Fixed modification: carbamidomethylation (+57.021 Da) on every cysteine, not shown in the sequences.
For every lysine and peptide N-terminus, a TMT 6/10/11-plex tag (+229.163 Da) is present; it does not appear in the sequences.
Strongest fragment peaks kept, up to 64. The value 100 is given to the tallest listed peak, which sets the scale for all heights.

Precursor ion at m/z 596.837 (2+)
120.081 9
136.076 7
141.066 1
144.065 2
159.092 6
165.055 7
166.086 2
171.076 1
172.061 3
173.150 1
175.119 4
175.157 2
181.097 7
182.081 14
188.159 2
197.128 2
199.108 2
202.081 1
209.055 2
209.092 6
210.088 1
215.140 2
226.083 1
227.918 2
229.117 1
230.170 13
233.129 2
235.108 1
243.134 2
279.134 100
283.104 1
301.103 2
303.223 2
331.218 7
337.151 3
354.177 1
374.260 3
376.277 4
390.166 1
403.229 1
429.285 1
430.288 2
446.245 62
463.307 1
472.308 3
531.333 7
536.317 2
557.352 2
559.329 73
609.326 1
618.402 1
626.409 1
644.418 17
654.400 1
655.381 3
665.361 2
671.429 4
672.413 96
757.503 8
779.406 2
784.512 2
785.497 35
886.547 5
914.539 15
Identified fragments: 182.081 y1 +Y; 279.134 y2 +P; 331.218 b1 +T; 446.245 b2 +D; 559.329 b3 +L; 672.413 b4 +L; 785.497 b5 +L; 914.539 b6 +E; 390.166 y3-18; 654.400 b4-18; 303.223 a1; 531.333 a3; 644.418 a4; 757.503 a5; 886.547 a6; 215.140 internal-LE-28; 229.117 internal-DL; 243.134 internal-LE; 136.076 imm. Y; 230.170 cleaved tag
Peptide call: TDLLLEPY
How sure: confident, 99%
Modifications: only the fixed ones | Calculated mass: 1191.6590 Da | Explained intensity: 81% | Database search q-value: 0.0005 | Protein's organism: Homo sapiens | Termini: one end was not made by the enzyme | Residues the ladder does not order: none

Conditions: This one is from Homo sapiens. The study asks how N-glycosylation and ER quality control factors limit plasma membrane trafficking of PMP22 and its Charcot-Marie-Tooth disease variants. Myc-tagged wild type, glycosylation-deficient N41Q and unstable L16P PMP22 were expressed in HEK293 cells and co-immunoprecipitated with anti-myc beads; interacting proteins were quantified by TMT 6-plex against mock (untagged) controls. Conditions of this sample: strain: HEK293; material: cell lysate; treatment: anti-myc co-immunoprecipitation (PMP22 bait); extract: anti-myc immunoprecipitate; method: TMT 6-plex, MudPIT LC-MS/MS. Proteins were digested with trypsin. These are HCD spectra.